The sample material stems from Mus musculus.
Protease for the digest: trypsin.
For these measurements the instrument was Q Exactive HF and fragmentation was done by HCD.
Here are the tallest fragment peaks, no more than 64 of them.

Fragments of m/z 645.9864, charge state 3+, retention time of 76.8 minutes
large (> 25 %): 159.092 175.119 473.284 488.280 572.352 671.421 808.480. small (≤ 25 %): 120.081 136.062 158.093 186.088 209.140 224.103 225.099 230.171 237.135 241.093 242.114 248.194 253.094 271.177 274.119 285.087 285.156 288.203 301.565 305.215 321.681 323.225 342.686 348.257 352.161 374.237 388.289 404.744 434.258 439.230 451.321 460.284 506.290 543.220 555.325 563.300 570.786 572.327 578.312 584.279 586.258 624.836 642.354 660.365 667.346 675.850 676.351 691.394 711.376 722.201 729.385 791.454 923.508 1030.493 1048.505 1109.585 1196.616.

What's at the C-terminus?
Arginine, symbol R.

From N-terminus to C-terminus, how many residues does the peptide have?
Number of residues: 14.

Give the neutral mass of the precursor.
1934.937 Da. Working: subtract the proton mass 1.00728 from the m/z, then multiply by 3.

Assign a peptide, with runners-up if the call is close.
(+304.21)-S(+79.97)NPGSWDHVVGQIR, probability 0.99

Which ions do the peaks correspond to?
158.093 (y1-NH3); 159.092 (immonium W); 175.119 (y1); 186.088 (internal-GQ); 209.140 (internal-HV-CO); 224.103 (internal-PGS-H2O); 225.099 (internal-DH-CO); 237.135 (internal-HV); 242.114 (internal-PGS); 253.094 (internal-DH); 271.177 (y2-NH3); 274.119 (internal-SW); 285.156 (internal-VGQ); 288.203 (y2); 305.215 (intact tag); 352.161 (internal-DHV); 404.744 (y7^2); 473.284 (y4); 488.280 (b2-H3PO4); 543.220 (internal-PGSWD); 555.325 (y5-NH3); 572.352 (y5); 584.279 (b8-H3PO4^2); 586.258 (b2); 642.354 (b4-H3PO4); 671.421 (y6); 675.850 (y12^2); 676.351 (y12^2 M+1); 729.385 (b5-H3PO4); 791.454 (y7-NH3); 808.480 (y7); 923.508 (y8); 1030.493 (b7-H3PO4); 1109.585 (y9); 1196.616 (y10)

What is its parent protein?
Isoform 4 of Synaptotagmin-7 (Syt7, Q9R0N7-4), residues 172 to 185; it is shared, with other genes numbering 3.

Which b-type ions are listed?
b2.

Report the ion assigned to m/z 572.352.
The signal at m/z 572.352 corresponds to y5, namely the last 5 residues (VGQIR), charge 1+.